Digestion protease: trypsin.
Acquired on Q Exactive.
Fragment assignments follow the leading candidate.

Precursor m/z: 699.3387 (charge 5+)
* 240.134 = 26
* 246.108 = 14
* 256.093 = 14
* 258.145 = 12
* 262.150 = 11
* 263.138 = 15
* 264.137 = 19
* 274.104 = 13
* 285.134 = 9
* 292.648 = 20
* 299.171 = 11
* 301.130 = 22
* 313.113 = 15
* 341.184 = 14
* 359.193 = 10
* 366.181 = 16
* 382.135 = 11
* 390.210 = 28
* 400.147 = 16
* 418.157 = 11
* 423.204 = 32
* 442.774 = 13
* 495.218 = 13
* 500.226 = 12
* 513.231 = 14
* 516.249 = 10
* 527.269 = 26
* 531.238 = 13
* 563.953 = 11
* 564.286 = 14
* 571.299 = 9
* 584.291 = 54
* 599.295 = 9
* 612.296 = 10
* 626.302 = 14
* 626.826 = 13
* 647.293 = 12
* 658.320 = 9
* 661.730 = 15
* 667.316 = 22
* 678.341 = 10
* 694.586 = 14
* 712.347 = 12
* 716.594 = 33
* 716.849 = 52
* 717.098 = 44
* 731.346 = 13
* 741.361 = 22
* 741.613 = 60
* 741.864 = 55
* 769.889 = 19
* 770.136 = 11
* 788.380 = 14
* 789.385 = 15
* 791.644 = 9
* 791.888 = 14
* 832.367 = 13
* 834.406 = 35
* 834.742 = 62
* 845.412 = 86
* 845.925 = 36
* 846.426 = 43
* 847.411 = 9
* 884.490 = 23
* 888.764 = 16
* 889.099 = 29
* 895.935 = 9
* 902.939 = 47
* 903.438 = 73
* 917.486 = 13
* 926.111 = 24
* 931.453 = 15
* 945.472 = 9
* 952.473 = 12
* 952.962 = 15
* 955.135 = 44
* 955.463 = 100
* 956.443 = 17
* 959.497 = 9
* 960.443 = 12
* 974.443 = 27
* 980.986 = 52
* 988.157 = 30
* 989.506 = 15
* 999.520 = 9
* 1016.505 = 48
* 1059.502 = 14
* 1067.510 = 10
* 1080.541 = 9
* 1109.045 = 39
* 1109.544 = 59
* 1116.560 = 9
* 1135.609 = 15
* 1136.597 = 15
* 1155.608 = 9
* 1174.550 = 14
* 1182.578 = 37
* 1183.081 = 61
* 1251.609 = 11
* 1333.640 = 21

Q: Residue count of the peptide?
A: The peptide has 33 residues.

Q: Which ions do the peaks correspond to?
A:
y2 +SR 262.150
y3 +Q 390.210
y4 +H 527.269
y4²⁺ 264.137
y5 +G 584.291
y5²⁺ 292.648
y6²⁺ +F 366.181
y7 +G 788.380
y8 +G 845.412
y8²⁺ 423.204
y9 +E 974.443
y15³⁺ 563.953
y16²⁺ +D 902.939
y17²⁺ +V 952.473
y18²⁺ +G 980.986
y19²⁺ +A 1016.505
y21²⁺ +GQ 1109.045
y22²⁺ +F 1182.578
y23³⁺ +H 834.406
y24³⁺ +Y 888.764
y25³⁺ +Q 931.453
y26³⁺ +A 955.135
y27³⁺ +V 988.157
b3 +GDT 274.104
b5 +GS 418.157
b6 +L 531.238
b13²⁺ 667.316
b21²⁺ 1080.541
y9-H2O 956.443
b3-H2O 256.093
b4-H2O 313.113
b5-H2O 400.147
b6-H2O 513.231
b7-H2O 612.296
b24-NH3²⁺ 1251.609
a3 246.108
int. GSL-H2O 240.134
int. GSL 258.145
int. YV 263.138
int. HF 285.134
int. VAQ 299.171
int. YH 301.130
int. TGSL 359.193
int. AQYH 500.226
y15³⁺+i 564.286
y23³⁺+i 834.742
y24³⁺+i 889.099
y16²⁺+i 903.438
y26³⁺+i 955.463
y21²⁺+i 1109.544
y22²⁺+i 1183.081

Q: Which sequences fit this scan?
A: GDTGSLVAQYHFGQAGVDSLRPYVEGGFGHQSR [0.99]

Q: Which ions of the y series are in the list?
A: y2, y3, y4, y5, y6, y7, y8, y9, y15, y16, y17, y18, y19, y21, y22, y23, y24, y25, y26 and y27.

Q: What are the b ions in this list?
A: b3, b5, b6, b13 and b21.